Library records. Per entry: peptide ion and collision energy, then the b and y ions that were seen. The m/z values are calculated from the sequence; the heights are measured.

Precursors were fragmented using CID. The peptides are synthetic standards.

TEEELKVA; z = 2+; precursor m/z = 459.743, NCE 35
[189.123, 18] (y2)
[231.098, 52] (b2)
[317.218, 15] (y3)
[344.697, 2] (y6^2)
[360.140, 10] (b3)
[365.685, 6] (b6^2)
[409.219, 3] (y7^2)
[415.219, 36] (b7^2)
[430.302, 15] (y4)
[489.183, 8] (b4)
[559.345, 16] (y5)
[602.267, 24] (b5)
[688.388, 100] (y6)
[730.362, 37] (b6)
[817.430, 2] (y7)
[829.430, 18] (b7)

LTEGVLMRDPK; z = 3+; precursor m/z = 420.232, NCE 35
[215.139, 7] (b2)
[244.166, 43] (y2)
[401.203, 2] (b4)
[458.258, 2] (y8^2)
[508.266, 100] (b9^2)
[522.779, 27] (y9^2)
[573.303, 7] (y10^2)

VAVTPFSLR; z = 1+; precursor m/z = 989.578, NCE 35
[288.203, 3] (y2)
[371.229, 10] (b4)
[375.235, 13] (y3)
[468.282, 8] (b5)
[522.303, 8] (y4)
[615.350, 23] (b6)
[619.356, 100] (y5)
[702.382, 31] (b7)
[720.404, 28] (y6)
[815.466, 26] (b8)
[819.472, 21] (y7)
[890.509, 10] (y8)

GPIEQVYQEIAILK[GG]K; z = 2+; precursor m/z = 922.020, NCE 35
[389.251, 33] (y2)
[397.208, 10] (b4)
[464.795, 1] (y7^2)
[502.335, 75] (y3)
[525.267, 12] (b5)
[528.824, 1] (y8^2)
[610.356, 2] (y9^2)
[615.419, 38] (y4)
[624.335, 22] (b6)
[659.890, 3] (y10^2)
[686.456, 58] (y5)
[723.919, 4] (y11^2)
[787.398, 29] (b7)
[788.441, 31] (y12^2)
[799.540, 36] (y6)
[844.983, 9] (y13^2)
[848.967, 7] (b14^2)
[893.509, 5] (y14^2)
[928.583, 11] (y7)
[1044.500, 14] (b9)
[1056.641, 35] (y8)
[1157.584, 20] (b10)
[1219.704, 100] (y9)
[1228.621, 32] (b11)
[1318.773, 35] (y10)
[1341.705, 44] (b12)
[1446.832, 15] (y11)
[1454.789, 16] (b13)
[1575.874, 5] (y12)
[1688.958, 1] (y13)
[1696.927, 3] (b14)

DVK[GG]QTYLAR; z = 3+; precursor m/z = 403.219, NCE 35
[175.119, 5] (y1)
[180.124, 2] (y3^2)
[215.103, 22] (b2)
[229.124, 4] (b3^2)
[246.156, 19] (y2)
[261.655, 12] (y4^2)
[293.153, 9] (b4^2)
[312.179, 9] (y5^2)
[343.677, 18] (b5^2)
[359.240, 100] (y3)
[376.208, 7] (y6^2)
[425.209, 41] (b6^2)
[457.241, 6] (b3)
[481.751, 12] (b7^2)
[497.277, 76] (y7^2)
[517.269, 3] (b8^2)
[522.303, 23] (y4)
[546.812, 10] (y8^2)
[585.299, 3] (b4)
[623.351, 8] (y5)
[686.347, 4] (b5)
[849.410, 1] (b6)

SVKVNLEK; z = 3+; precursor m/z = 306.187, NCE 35
[147.113, 5] (y1)
[187.108, 11] (b2)
[195.123, 2] (y3^2)
[207.639, 1] (b4^2)
[252.145, 2] (y4^2)
[264.661, 2] (b5^2)
[276.155, 9] (y2)
[315.203, 1] (b3)
[321.203, 4] (b6^2)
[365.727, 100] (y6^2)
[385.724, 2] (b7^2)
[389.239, 5] (y3)
[414.271, 2] (b4)
[415.261, 17] (y7^2)
[528.314, 1] (b5)